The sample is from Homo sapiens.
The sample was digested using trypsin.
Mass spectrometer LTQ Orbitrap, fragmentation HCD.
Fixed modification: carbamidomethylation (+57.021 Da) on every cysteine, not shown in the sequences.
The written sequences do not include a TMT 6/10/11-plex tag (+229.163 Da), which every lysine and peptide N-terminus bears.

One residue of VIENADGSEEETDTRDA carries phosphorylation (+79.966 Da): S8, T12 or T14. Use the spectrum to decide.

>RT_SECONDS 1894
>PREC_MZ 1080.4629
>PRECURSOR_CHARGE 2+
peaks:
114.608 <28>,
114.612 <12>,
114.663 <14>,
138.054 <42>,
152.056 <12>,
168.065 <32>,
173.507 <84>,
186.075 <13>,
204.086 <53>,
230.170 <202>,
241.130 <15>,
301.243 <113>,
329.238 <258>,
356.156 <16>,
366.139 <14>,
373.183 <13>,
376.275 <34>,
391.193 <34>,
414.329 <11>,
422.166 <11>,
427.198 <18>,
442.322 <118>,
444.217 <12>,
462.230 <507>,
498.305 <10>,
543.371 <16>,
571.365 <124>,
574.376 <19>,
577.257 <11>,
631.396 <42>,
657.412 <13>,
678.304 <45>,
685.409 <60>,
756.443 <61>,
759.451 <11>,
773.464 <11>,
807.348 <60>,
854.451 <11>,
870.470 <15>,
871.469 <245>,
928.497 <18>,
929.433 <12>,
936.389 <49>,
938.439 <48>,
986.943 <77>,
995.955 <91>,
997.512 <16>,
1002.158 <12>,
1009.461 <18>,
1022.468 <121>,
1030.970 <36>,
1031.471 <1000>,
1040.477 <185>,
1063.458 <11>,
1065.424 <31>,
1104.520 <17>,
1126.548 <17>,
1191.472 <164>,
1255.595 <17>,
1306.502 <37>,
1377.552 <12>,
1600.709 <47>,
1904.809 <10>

The modification resides on S8; written in full, VIENADGS(+79.97)EEETDTRDA. The evidence from y(6) at 678.304, y(7) at 807.348 and y(8) at 936.389 fits S8 and not T12. The assignment to S8 agrees with y(4) at 462.230, y(7) at 807.348 and y(8) at 936.389, while the assignment to T14 does not.

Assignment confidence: confident, 99%
Fragment matches:
* 462.23 = y(4)
* 577.26 = y(5)
* 678.30 = y(6)
* 807.35 = y(7)
* 936.39 = y(8)
* 1065.42 = y(9)
* 329.24 = b(1)
* 442.32 = b(2)
* 571.37 = b(3)
* 685.41 = b(4)
* 756.44 = b(5)
* 871.47 = b(6)
* 928.50 = b(7)
* 444.22 = y(4)-H2O
* 1191.47 = y(11)-H3PO4
* 1306.50 = y(12)-H3PO4
* 854.45 = b(6)-NH3
* 997.51 = b(8)-H3PO4
* 1126.55 = b(9)-H3PO4
* 1255.60 = b(10)-H3PO4
* 1600.71 = b(13)-H3PO4
* 929.43 = b(15)-H3PO4++
* 986.94 = b(16)-H3PO4++
* 301.24 = a(1)
* 414.33 = a(2)
* 543.37 = a(3)
* 657.41 = a(4)
* 1031.47 = parent-H3PO4++
* 373.18 = internal DTR
* 230.17 = whole tag